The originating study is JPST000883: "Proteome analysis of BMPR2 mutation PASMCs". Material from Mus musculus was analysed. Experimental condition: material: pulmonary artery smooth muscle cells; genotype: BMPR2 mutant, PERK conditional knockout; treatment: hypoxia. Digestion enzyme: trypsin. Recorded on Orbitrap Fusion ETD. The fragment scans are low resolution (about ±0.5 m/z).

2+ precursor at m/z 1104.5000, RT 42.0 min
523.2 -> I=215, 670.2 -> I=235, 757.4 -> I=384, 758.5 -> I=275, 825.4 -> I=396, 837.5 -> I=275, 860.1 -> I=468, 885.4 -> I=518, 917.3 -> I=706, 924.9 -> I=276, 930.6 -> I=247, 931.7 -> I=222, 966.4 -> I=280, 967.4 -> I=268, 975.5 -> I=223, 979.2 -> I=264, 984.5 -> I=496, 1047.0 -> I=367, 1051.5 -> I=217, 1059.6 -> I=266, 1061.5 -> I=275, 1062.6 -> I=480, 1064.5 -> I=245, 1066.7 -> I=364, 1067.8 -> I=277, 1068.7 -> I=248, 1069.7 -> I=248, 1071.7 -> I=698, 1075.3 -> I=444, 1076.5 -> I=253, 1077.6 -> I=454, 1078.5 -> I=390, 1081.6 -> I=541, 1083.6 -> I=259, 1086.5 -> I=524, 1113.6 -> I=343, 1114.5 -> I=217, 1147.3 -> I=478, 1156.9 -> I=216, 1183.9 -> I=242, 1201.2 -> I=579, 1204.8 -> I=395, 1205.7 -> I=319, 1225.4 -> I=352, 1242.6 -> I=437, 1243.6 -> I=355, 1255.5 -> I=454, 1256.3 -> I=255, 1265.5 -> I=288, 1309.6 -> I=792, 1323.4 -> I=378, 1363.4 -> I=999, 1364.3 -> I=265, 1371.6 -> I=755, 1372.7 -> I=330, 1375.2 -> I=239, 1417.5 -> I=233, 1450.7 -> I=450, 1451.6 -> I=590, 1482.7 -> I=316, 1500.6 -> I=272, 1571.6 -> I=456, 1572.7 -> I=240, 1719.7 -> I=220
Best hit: MKDDFAEEEEVQSFGYKR
Conf.: 0.99
PTMs: none | Molecular formula: C96H142N24O34S | Error: +0.6 ppm | Intensity explained: 33% | Bond coverage: 12 of 17 | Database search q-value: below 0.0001 | From protein: Collectin-12 (Colec12, Q8K4Q8) | Species: Mus musculus | Precursor neutral mass: 2206.985 Da
Ion assignments:
1371.6 → y11
917.3 → y15++
1451.6 → b12
885.4 → y7
984.5 → y8
860.1 → y14++
1571.6 → y13
1242.6 → y10
757.4 → y6
1323.4 → b11
1243.6 → y10 isotope
1113.6 → y9
1372.7 → y11 isotope
966.4 → b8
837.5 → b7
1500.6 → y12
1572.7 → y13 isotope
670.2 → y5
1114.5 → y9 isotope
523.2 → y4